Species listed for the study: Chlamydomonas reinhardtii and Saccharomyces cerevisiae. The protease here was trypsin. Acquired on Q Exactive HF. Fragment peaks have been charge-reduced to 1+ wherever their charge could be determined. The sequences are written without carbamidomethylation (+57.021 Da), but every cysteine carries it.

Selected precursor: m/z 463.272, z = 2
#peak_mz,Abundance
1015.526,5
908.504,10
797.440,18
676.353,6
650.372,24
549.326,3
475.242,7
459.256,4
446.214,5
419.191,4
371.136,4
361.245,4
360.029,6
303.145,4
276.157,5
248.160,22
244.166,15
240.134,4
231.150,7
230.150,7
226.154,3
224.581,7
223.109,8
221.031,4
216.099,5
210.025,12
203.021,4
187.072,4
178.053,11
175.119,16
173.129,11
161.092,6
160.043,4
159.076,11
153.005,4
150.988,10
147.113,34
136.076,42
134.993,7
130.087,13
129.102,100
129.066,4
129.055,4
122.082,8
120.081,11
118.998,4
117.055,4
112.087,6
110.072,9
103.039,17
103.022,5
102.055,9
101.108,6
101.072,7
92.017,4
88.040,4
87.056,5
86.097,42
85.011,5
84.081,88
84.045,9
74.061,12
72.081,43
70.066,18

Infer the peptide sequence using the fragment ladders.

With a charge of 2+, the precursor at m/z 463.272 amounts to 924.529 Da as a neutral molecule.

y series, C-terminal residue first, counted from water plus a proton (19.018):
y1 147.113: +128.095 = K
y2 248.160: +101.047 = T
y3 361.245: +113.085 = L/I
y5 549.326: +188.081 = possibly G + M, or S + T
y6 650.372: +101.046 = T
y7 797.440: +147.068 = F
From the final y ion to the full peptide (MH+): 128.10 = K

From these steps alone: KFT[188.081]LTK. Each L may be isoleucine.

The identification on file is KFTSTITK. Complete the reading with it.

188.081: ST, 188.080 by calculation
Its calculated mass is 924.528 Da, and the precursor gives 924.529.

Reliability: very strong, 99%
Peak labels: y1 147.113 | y2 248.160 | y3 361.245 | y5 549.326 | y6 650.372 | y7 797.440 | y1-H2O 129.102 | y1-NH3 130.087 | y2-H2O 230.150 | a1 101.108 | immonium T 74.061 | immonium K-NH3 84.081 | immonium L/I 86.097 | immonium F 120.081